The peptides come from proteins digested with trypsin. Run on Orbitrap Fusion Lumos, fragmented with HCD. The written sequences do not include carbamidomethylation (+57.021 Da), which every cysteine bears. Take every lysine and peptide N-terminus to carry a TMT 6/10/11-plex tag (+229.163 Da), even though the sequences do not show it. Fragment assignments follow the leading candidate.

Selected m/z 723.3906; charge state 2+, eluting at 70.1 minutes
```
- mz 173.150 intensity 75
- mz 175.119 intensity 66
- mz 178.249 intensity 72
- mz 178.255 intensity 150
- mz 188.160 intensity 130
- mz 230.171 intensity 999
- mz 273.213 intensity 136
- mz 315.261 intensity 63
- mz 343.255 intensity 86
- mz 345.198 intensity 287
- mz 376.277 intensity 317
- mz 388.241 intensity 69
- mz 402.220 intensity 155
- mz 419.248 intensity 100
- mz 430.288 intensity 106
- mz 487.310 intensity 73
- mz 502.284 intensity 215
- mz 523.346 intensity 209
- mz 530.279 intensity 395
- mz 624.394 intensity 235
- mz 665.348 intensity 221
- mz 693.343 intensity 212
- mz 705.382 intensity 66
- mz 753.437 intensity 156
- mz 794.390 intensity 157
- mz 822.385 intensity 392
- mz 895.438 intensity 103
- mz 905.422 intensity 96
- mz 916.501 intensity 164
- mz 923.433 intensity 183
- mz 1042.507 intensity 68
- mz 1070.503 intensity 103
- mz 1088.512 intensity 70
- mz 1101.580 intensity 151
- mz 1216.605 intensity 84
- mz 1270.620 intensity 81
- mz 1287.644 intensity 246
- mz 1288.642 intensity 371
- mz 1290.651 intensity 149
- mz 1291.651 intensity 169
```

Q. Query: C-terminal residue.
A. Lysine [K].

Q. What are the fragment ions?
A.
y_1 +K	376.277
y_2 +F	523.346
y_3 +T	624.394
y_4 +E	753.437
y_5 +Y	916.501
y_7 +GQ	1101.580
b_1 +D	345.198
b_2 +G	402.220
b_3 +Q	530.279
b_4 +Y	693.343
b_5 +E	822.385
b_6 +T	923.433
b_7 +F	1070.503
b_6-H2O	905.422
a_3	502.284
a_4	665.348
a_5	794.390
a_6	895.438
a_7	1042.507
tag ion	230.171

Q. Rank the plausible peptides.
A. DGQYETFK (prob. 99%)